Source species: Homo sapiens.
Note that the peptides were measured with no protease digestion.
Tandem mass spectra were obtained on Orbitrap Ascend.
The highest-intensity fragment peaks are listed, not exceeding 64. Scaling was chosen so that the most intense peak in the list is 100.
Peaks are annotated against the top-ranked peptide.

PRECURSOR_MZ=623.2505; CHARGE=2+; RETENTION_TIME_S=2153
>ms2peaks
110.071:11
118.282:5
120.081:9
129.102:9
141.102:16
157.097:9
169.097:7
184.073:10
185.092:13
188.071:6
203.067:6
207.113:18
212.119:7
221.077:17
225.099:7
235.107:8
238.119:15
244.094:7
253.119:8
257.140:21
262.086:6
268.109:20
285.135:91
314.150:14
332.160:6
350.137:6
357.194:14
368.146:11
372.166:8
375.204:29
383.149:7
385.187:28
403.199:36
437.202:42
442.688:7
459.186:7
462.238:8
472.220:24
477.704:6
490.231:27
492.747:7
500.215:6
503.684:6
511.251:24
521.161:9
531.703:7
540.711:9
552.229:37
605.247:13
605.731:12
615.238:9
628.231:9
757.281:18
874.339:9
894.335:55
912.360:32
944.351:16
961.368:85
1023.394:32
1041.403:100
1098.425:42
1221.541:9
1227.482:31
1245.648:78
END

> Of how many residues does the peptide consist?
10 residues in total.

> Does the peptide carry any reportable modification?
No, there is none to report.

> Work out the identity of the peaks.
{"y(7)": 874.339, "y(8) +S": 961.368, "y(9) +H": 1098.425, "b(2) +FH": 285.135, "b(3) +S": 372.166, "b(8)": 912.360, "b(9) +E": 1041.403, "y(9)-H2O(2+)": 540.711, "b(9)-H2O": 1023.394, "a(2)": 257.140, "int. SD": 203.067, "int. HS": 225.099, "int. NE": 244.094, "immonium H": 110.071, "immonium F": 120.081}

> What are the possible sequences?
FHSDSSHNEW, 99%

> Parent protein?
Zinc finger ZZ-type and EF-hand domain-containing protein 1 (ZZEF1, O43149), residues 1175 to 1184.